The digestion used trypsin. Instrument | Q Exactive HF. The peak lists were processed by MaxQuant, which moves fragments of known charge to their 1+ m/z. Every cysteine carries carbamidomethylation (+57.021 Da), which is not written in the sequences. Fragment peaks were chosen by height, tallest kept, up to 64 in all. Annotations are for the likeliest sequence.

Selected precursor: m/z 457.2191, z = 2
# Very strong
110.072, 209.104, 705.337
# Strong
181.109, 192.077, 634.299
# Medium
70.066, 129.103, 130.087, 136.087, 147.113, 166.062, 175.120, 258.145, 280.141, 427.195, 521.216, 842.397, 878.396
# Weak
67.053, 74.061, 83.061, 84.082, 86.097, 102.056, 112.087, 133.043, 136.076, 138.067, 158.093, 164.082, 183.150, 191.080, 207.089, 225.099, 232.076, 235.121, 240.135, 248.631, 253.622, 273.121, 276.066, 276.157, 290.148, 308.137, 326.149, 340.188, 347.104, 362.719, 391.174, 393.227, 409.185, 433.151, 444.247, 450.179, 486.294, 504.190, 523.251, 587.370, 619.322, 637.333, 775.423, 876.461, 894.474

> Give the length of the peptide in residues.
Peptide length = 8 residues.

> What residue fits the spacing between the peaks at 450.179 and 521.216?
With a residue mass of 71.037, alanine (A) matches the gap of 71.037.

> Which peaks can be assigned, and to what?
209.104,b2
705.337,y6
110.072,imm(H)
181.109,a2
634.299,y5
842.397,y7
175.120,y1
280.141,b3
521.216,y4
433.151,y3-NH3
504.190,y4-NH3
273.121,y2-NH3
450.179,y3
158.093,y1-NH3
112.087,imm(R-NH3)
86.097,imm(L/I)
232.076,int AC
393.227,b4
133.043,imm(C(cam))
347.104,int ACD
290.148,y2
276.066,int CD

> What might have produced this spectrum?
#1 AHALACDR, confident